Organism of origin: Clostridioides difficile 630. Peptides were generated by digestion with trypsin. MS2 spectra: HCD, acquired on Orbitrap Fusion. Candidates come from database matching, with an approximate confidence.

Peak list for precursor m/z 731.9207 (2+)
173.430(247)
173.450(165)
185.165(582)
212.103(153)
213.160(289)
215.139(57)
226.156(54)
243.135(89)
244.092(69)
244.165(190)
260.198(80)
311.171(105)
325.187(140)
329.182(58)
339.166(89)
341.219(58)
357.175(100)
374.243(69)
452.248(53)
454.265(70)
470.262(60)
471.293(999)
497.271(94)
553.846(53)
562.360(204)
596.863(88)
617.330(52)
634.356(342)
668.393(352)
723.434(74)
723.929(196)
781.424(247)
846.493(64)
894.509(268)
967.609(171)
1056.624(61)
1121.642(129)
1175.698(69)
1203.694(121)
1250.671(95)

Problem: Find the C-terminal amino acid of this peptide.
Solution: Lysine (K).

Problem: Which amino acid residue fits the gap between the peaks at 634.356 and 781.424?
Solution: The gap comes to 147.068. The residue that fits is phenylalanine (F), residue mass 147.068.

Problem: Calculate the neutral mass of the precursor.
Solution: Applying (m/z − 1.00728) × 2 yields 1461.827 Da.

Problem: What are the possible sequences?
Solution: VLEGGILFYPNLK (confident, 99%)

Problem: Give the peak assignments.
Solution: 185.165 = a2; 212.103 = internal-PN; 213.160 = b2; 215.139 = internal-LE-CO; 243.135 = internal-LE; 244.092 = internal-EGG; 260.198 = y2; 325.187 = internal-PNL; 341.219 = internal-GGIL; 357.175 = internal-LEGG; 374.243 = y3; 454.265 = y4-NH3; 471.293 = y4; 617.330 = y5-NH3; 634.356 = y5; 781.424 = y6; 894.509 = y7; 1121.642 = y10; 1250.671 = y11

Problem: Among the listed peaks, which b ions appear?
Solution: b2.

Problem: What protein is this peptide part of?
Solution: Coenzyme A disulfide reductase (CoA-disulfide reductase) (CoADR) (CD630_17970, Q187A7), residues 527 to 539.